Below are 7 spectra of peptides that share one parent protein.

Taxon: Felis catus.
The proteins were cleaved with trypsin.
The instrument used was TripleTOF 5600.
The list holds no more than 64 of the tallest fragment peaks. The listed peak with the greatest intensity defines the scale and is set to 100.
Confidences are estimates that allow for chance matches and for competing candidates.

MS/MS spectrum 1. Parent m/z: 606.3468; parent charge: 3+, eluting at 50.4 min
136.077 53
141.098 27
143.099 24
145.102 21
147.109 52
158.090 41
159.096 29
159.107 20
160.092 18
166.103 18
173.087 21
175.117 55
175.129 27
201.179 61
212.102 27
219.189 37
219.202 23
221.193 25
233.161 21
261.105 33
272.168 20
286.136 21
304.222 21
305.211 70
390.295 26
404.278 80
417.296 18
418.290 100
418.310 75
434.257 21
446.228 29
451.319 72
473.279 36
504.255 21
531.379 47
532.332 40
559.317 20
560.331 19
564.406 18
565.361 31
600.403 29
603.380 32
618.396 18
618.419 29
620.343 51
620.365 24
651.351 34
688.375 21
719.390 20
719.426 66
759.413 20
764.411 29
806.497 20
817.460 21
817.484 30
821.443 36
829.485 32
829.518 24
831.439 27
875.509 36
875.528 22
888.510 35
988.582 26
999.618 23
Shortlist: {"(+304.21)-VQAVDAVAAELAAER": "90%"}
Fragment annotation: 158.090 = y1-17, 175.117 = y1, 305.211 = whole tag, 404.278 = b1, 446.228 = y4, 532.332 = b2, 559.317 = y5, 603.380 = b3, 688.375 = y6, 759.413 = y7, 817.484 = b5, 888.510 = b6

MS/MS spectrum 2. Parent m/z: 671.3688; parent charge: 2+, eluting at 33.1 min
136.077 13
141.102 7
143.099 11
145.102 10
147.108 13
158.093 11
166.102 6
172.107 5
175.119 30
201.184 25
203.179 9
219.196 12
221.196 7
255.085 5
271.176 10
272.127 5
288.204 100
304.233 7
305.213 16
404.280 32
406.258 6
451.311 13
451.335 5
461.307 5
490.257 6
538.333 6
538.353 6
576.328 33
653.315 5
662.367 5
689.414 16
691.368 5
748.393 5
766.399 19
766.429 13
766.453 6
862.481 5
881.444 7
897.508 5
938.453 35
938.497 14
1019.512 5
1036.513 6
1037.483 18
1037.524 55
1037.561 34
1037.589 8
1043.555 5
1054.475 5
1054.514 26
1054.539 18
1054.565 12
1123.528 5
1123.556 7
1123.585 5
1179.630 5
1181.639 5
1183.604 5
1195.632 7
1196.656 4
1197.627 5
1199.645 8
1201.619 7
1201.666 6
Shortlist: {"(+304.21)-VGDLYSDLR": "99%"}
Fragment annotation: 136.077 = Imm-Y, 158.093 = y1-17, 175.119 = y1, 271.176 = y2-17, 288.204 = y2, 305.213 = whole tag, 404.280 = b1, 461.307 = b2, 490.257 = y4, 576.328 = b3, 653.315 = y5, 662.367 = parent-18^2, 689.414 = b4, 748.393 = y6-18, 766.399 = y6, 881.444 = y7, 938.453 = y8, 1036.513 = b7-18, 1054.539 = b7

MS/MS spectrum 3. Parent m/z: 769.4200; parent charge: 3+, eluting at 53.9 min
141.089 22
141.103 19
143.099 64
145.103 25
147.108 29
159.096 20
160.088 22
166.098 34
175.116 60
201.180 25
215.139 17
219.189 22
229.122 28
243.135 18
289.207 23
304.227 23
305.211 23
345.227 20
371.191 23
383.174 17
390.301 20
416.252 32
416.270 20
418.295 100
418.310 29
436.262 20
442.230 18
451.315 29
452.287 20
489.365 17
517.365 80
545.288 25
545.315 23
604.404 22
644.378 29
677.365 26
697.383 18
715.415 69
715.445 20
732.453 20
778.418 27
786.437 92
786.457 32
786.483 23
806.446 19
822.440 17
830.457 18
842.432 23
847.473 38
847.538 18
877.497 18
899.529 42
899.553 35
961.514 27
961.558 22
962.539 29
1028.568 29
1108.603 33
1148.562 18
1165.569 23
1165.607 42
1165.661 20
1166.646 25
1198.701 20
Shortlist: {"(+304.21)-LVSQDNFGLELAAVEAAVR": "90%"}
Fragment annotation: 175.116 = y1, 215.139 = int. LE-28, 243.135 = int. LE, 305.211 = whole tag, 345.227 = y3, 371.191 = int. AAVE, 390.301 = a1, 416.270 = y4, 418.295 = b1, 489.365 = a2, 517.365 = b2, 545.315 = y5, 604.404 = b3, 644.378 = y6, 715.415 = y7, 732.453 = b4, 786.457 = y8, 830.457 = b5-17, 847.473 = b5, 899.529 = y9, 961.514 = b6, 1028.568 = y10, 1108.603 = b7, 1165.607 = b8, 1198.701 = y12

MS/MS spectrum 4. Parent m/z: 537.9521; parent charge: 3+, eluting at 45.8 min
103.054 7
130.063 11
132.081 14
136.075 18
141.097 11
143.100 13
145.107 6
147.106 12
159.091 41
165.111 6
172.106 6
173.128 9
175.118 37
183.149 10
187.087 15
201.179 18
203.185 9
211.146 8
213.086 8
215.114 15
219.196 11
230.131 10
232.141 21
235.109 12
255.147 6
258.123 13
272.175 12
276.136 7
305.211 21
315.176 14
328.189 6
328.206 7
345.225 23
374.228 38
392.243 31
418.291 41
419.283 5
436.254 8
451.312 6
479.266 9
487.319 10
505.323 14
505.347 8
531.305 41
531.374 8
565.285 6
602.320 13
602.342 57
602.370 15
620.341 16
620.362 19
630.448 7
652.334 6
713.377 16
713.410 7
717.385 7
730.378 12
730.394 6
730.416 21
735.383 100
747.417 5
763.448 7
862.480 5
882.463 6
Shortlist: {"(+304.21)-SLDDFQAWLGR": "99%"}
Fragment annotation: 159.091 = Imm-W, 175.118 = y1, 215.114 = y2-17, 230.131 = int. AW-28, 232.141 = y2, 258.123 = int. AW, 276.136 = int. FQ, 305.211 = whole tag, 345.225 = y3, 392.243 = b1, 487.319 = b2-18, 505.323 = b2, 531.305 = y4, 602.342 = y5, 620.362 = b3, 713.377 = y6-17, 717.385 = b4-18, 730.394 = y6, 735.383 = b4, 882.463 = b5

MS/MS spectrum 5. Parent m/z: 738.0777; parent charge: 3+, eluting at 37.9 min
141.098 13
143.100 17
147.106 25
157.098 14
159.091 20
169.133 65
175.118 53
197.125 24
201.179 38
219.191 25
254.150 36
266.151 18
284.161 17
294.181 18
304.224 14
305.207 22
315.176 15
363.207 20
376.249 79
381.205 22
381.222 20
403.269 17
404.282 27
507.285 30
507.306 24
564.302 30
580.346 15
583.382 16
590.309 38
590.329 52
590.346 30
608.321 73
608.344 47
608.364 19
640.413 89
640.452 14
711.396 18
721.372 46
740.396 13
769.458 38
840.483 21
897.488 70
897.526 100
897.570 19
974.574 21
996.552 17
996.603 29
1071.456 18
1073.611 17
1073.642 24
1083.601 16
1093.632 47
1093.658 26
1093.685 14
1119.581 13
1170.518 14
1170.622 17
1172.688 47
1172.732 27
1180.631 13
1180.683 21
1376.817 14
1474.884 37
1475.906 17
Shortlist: {"(+304.21)-AMTMPPVSPVGAEGPVVLR": "99%"}
Fragment annotation: 175.118 = y1, 254.150 = int. PVG, 266.151 = int. PVS-18, 284.161 = int. PVS, 294.181 = int. PPV, 376.249 = b1, 507.285 = b2, 580.346 = a3, 583.382 = y5, 590.329 = b3-18, 608.344 = b3, 640.413 = y6, 721.372 = b4-18, 769.458 = y7, 840.483 = y8, 897.526 = y9, 996.603 = y10, 1093.632 = y11, 1119.581 = b8, 1180.683 = y12, 1376.817 = y14

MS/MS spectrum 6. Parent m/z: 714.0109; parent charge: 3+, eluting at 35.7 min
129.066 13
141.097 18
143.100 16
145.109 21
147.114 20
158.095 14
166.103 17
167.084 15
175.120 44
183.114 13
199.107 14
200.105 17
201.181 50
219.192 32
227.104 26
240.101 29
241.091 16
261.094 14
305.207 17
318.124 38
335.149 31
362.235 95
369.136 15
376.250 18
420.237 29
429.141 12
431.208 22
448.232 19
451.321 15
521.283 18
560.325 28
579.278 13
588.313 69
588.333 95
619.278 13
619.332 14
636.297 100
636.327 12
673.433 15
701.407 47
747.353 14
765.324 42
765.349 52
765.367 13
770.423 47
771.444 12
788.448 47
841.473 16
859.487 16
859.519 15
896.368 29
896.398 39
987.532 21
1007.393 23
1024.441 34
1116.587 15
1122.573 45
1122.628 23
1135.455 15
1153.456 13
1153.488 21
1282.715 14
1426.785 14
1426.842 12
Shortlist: {"(+304.21)-GPELSAQEQMEGMLC(+57.02)R": "99%"}
Fragment annotation: 158.095 = y1-17, 175.120 = y1, 199.107 = int. PE-28, 200.105 = int. AQ, 227.104 = int. PE, 318.124 = y2-17, 335.149 = y2, 362.235 = b1, 431.208 = y3-17, 448.232 = y3, 579.278 = y4, 588.333 = b3, 619.278 = y5-17, 636.297 = y5, 701.407 = b4, 765.349 = y6, 788.448 = b5, 841.473 = b6-18, 859.487 = b6, 896.368 = y7, 987.532 = b7, 1024.441 = y8, 1116.587 = b8, 1135.455 = y9-18, 1153.488 = y9

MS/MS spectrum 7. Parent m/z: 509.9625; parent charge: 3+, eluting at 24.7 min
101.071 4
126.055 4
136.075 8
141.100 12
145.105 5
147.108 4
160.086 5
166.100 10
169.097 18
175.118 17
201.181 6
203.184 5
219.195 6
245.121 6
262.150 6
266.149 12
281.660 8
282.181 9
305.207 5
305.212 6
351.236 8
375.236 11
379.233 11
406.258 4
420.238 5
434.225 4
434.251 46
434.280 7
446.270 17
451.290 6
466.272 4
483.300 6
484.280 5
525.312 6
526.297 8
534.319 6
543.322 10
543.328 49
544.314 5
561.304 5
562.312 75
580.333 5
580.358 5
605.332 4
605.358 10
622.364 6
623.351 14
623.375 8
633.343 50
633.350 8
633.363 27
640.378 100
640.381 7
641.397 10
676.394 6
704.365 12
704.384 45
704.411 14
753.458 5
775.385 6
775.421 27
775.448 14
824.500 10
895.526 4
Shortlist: {"(+304.21)-EQAAALPPALSR": "99%"}
Fragment annotation: 101.071 = Imm-Q, 141.100 = int. PA-28, 169.097 = int. PA, 175.118 = y1, 245.121 = y2-17, 262.150 = y2, 266.149 = int. PPA, 282.181 = int. ALP, 305.212 = whole tag, 375.236 = y3, 379.233 = int. ALPP, 406.258 = a1, 434.251 = b1, 446.270 = y4, 525.312 = y5-18, 526.297 = y5-17, 534.319 = a2, 543.328 = y5, 562.312 = b2, 605.358 = a3, 622.364 = y6-18, 623.351 = y6-17, 633.350 = b3, 640.378 = y6, 676.394 = a4, 704.384 = b4, 753.458 = y7, 775.421 = b5, 824.500 = y8, 895.526 = y9

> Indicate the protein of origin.
Spectrin beta chain (SPTBN2, A0ABI8ASC8).